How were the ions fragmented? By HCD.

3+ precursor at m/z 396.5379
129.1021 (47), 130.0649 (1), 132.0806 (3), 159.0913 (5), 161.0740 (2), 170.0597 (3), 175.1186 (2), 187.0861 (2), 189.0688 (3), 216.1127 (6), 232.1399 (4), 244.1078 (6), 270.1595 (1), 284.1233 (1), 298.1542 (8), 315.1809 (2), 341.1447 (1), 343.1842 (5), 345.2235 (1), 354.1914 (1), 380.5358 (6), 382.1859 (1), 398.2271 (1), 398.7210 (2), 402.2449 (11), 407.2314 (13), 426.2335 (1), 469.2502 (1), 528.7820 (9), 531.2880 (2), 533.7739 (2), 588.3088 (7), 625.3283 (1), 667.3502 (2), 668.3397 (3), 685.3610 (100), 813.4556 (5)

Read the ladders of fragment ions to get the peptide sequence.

The precursor ion (m/z 396.5379, charge 3+) has a neutral mass of 1186.592 Da.

In the y series, reading runs from the C-terminus and begins at water plus a proton (19.018):
y1 175.1186: +156.1008 = R
y2 232.1399: +57.0213 = G
y3 345.2235: +113.0836 = L/I
y4 402.2449: +57.0214 = G
y5 531.2880: +129.0431 = E
y6 588.3088: +57.0208 = G
y7 685.3610: +97.0522 = P
y8 813.4556: +128.0946 = K
From the last y ion up to MH+: 374.14 = residues not identified by this step

These steps get as far as [374.14 Da]KPGEGLGR, leaving the gaps open. L is written for L/I.

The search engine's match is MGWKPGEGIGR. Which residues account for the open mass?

Gap 374.14 -> MGW (374.141)
Peptide mass: 1186.592 Da (calculated).

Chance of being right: 99%
Fragment annotation:
mz,ion
175.1186,y1
232.1399,y2
345.2235,y3
402.2449,y4
531.2880,y5
588.3088,y6
685.3610,y7
343.1842,y7^2+
813.4556,y8
407.2314,y8^2+
528.7820,y10^2+
189.0688,b2
667.3502,y7-H2O
668.3397,y7-NH3
398.2271,y8-H2O^2+
398.7210,y8-NH3^2+
161.0740,a2
216.1127,int GW-CO
244.1078,int GW
284.1233,int PGE
315.1809,int WK
341.1447,int PGEG
159.0913,W immonium